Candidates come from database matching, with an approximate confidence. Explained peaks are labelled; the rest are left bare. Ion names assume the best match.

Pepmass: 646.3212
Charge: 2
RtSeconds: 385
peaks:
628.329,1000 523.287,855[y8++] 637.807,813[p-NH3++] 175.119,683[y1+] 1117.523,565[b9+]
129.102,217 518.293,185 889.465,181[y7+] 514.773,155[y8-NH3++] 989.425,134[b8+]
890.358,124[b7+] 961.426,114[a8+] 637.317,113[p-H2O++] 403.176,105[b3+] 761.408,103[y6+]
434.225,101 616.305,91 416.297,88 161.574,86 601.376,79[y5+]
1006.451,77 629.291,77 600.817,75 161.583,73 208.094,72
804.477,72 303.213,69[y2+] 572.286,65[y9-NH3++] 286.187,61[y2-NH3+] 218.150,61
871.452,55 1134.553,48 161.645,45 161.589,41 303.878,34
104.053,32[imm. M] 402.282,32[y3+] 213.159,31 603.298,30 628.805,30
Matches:
1) MDRQC(+57.02)AQVKR, 99%
Elemental formula: C50H90N20O16S2
Monoisotopic mass: 1290.6285 Da
Error: -0.5 ppm
Share of listed intensity explained: 62%
Bond coverage: 7 of 9
Neutral mass: 1290.628 Da
Residues the ladder does not order: M1-D2, A6-Q7

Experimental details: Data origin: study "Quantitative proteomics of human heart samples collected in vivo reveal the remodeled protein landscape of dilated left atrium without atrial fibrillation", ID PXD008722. Sampled organism(s): Homo sapiens. Sample details: material: right atrium biopsy; clinical group: mitral valve regurgitation; fraction: 11. enzyme=trypsin. MS/MS on Q Exactive, fragmentation by HCD.